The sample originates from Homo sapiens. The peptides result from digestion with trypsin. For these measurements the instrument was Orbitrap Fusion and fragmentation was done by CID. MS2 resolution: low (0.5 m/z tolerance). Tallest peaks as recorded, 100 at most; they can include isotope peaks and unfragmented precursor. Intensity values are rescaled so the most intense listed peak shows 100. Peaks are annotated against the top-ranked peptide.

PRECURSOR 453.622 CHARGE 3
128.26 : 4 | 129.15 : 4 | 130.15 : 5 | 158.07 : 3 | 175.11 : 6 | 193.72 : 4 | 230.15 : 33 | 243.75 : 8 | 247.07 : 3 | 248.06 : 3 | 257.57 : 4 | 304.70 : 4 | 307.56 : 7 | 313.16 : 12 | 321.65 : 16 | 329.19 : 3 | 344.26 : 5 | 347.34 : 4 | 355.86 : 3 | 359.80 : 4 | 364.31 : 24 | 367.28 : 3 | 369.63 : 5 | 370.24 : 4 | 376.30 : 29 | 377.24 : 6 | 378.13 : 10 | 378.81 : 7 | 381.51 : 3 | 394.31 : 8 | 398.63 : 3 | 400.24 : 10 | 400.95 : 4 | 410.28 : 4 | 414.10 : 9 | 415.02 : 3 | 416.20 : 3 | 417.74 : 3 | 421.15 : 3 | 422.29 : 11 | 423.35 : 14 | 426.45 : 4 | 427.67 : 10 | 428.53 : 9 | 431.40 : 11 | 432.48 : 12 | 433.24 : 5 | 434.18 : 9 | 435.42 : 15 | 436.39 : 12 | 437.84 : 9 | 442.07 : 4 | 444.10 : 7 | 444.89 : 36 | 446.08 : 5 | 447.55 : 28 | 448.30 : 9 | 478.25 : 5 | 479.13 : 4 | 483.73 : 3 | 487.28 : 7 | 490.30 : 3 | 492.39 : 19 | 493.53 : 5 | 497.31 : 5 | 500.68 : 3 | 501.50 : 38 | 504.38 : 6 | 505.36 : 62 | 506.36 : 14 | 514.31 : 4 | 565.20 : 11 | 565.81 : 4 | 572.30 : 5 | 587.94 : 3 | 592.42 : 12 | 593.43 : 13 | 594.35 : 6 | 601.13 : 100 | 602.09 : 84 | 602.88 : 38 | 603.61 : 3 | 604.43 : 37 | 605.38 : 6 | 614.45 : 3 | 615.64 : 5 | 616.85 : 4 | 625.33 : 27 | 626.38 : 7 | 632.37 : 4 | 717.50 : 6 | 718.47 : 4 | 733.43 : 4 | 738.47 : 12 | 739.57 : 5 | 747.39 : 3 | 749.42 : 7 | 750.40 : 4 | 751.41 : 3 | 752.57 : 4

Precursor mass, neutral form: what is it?
1357.844 Da, from (m/z − 1.00728) × 3.

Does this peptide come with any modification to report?
Yes, namely a TMT 6/10/11-plex tag on the N-terminus and a TMT 6/10/11-plex tag on K7.

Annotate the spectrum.
321.65 -> b3++ | 376.30 -> y1 | 377.24 -> y1 isotope | 378.13 -> b4++ | 423.35 -> y5++ | 427.67 -> b5++ | 492.39 -> b6++ | 505.36 -> y2 | 506.36 -> y2 isotope | 514.31 -> b2 | 604.43 -> y3 | 605.38 -> y3 isotope | 625.33 -> b3-NH3 | 626.38 -> b3-NH3 isotope | 717.50 -> y4

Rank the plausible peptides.
[TMT6plex]-RQQLVEK[TMT6plex] [very high]

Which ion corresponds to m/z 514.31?
That's b2 at m/z 514.31, in other words the first 2 residues (RQ), charge 1+.